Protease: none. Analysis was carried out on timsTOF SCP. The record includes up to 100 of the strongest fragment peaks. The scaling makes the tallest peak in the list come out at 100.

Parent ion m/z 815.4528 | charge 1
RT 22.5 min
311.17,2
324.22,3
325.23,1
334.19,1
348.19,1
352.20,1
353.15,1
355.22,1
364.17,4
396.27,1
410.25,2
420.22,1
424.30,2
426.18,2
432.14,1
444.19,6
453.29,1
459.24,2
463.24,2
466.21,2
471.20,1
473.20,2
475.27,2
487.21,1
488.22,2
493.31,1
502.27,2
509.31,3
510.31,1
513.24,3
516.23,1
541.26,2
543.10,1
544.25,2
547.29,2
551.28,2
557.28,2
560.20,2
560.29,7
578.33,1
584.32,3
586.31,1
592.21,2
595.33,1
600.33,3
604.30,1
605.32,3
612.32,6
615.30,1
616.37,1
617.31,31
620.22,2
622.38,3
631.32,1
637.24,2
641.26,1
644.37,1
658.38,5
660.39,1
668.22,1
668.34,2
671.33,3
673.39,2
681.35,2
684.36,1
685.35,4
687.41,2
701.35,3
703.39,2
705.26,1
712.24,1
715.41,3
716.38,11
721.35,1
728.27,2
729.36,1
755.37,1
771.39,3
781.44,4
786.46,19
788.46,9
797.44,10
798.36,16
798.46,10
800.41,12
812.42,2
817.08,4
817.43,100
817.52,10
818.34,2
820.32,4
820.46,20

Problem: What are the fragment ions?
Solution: 364.17 [y4], 463.24 [y5], 560.29 [y6], 617.31 [y7], 716.38 [y8], 509.31 [b6], 612.32 [b7], 584.32 [a7], 797.44 [precursor-H2O], 798.46 [precursor-H2O iso1]

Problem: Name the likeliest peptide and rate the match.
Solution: VVGPVGCGK
P(correct): 99%

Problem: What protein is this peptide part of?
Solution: ATP-binding cassette sub-family C member 3 (ABCC3, O15438), residues 659 to 667.

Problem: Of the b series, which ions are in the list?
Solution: b6 and b7.

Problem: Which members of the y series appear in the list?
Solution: y4, y5, y6, y7 and y8.